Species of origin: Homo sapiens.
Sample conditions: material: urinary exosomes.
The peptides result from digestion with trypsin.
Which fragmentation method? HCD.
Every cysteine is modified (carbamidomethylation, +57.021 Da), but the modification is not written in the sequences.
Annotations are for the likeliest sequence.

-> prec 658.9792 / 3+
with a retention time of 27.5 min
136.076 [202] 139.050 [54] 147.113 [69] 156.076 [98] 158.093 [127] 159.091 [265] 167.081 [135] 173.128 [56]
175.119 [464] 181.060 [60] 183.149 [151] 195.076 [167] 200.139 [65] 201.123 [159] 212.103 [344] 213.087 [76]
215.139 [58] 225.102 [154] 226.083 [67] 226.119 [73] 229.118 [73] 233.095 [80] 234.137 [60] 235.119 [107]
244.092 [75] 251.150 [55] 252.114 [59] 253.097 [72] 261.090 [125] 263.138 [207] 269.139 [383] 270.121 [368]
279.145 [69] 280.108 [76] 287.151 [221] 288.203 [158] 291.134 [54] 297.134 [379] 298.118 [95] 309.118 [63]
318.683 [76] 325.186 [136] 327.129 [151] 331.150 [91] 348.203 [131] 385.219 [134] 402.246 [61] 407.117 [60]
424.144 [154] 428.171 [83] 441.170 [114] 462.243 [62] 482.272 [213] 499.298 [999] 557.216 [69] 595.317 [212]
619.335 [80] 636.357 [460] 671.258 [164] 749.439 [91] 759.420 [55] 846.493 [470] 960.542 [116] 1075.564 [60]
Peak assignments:
y1	175.12
y2	288.20
y3	402.25
y4	499.30
y5	636.36
y5++	318.68
y6	749.44
y7	846.49
y8	960.54
y9	1075.56
y1-NH3	158.09
y3-NH3	385.22
y4-NH3	482.27
y5-NH3	619.34
b2-H2O	297.13
b2-NH3	298.12
b3-H2O	428.17
b4-H2O	557.22
b5-H2O	671.26
a2	287.15
int(NP)	212.10
int(EN-H2O)	226.08
int(ME-CO)	233.10
int(HP)	235.12
int(EN)	244.09
int(IH)	251.15
int(ME)	261.09
int(NPI)	325.19
int(PNN(deam))	327.13
int(PIH)	348.20
int(NPNN(deam))	441.17
int(NPIH)	462.24
Imm-W	159.09
Putative IDs:
1. QWMENPNN(deam)NPIHPNLR, probability 0.80
2. QWMENPNNN(deam)PIHPNLR, probability 0.10
3. QWMENPN(deam)NNPIHPNLR, probability 0.05
These differ only in where the modification sits.
Precursor neutral mass: 1973.916 Da